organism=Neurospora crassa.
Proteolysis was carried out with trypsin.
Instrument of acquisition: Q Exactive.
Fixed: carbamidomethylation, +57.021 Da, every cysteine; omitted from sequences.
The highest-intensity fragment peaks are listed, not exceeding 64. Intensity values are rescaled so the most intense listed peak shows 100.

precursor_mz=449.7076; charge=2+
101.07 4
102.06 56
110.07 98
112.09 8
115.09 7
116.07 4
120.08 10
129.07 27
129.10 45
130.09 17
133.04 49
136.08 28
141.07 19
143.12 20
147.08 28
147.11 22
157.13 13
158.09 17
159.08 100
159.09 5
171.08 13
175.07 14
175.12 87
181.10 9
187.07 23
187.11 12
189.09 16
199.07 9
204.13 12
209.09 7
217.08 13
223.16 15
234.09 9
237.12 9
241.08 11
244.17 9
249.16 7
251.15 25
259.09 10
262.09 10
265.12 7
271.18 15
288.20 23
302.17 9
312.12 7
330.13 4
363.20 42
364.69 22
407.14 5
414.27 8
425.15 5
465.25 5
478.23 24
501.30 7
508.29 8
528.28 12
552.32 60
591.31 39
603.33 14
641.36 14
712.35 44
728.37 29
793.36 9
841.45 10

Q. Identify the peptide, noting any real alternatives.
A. DACTYLR
Match probability: 90%
Lower-ranked matches: none

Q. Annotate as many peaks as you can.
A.
immonium R-NH3	112.09
immonium C(cam)	133.04
immonium Y	136.08
y1-NH3	158.09
a2	159.08
y1	175.12
b2	187.07
y2-NH3	271.18
y2	288.20
internal CTY-H2O	407.14
internal CTY	425.15
y4	552.32
y5	712.35